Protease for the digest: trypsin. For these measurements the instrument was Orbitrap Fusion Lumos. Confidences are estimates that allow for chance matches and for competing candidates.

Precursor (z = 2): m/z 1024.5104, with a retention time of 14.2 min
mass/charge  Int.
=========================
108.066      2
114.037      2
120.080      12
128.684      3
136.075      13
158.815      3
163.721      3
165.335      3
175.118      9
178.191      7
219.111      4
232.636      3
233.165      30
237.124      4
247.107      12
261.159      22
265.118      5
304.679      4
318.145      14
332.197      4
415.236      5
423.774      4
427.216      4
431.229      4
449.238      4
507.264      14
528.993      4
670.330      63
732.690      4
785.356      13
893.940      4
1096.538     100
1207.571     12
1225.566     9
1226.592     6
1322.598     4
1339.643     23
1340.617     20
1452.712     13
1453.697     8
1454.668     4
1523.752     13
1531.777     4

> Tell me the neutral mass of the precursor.
2047.006 Da; that is (m/z − 1.00728) times 2.

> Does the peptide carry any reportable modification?
Modifications to report: none.

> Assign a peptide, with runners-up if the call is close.
FIYTALNEPTIDYGFQR
Certainty: secure, 99%
Alternatives: none in contention

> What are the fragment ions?
ion	m/z
y9	1096.538
y5	670.330
a2	233.165
y11	1339.643
b2	261.159
y4	507.264
y12	1452.712
y6	785.356
y13	1523.752
immonium Y	136.075
y10-H2O	1207.571
immonium F	120.080
internal-YT-H2O	247.107
y1	175.118
y10	1225.566
internal-YT	265.118
internal-PTID	427.216
y11-NH3	1322.598
internal-IYTA	449.238
internal-YT-CO	237.124

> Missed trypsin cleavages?
Missed cleavages: none.

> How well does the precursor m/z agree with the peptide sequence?
Error in ppm: +0.6 (calculated m/z 1024.5098).

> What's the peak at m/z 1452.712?
The m/z 1452.712 peak is y12, meaning the last 12 residues (LNEPTIDYGFQR), charge 1+.

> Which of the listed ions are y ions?
y1, y4, y5, y6, y9, y10, y11, y12 and y13.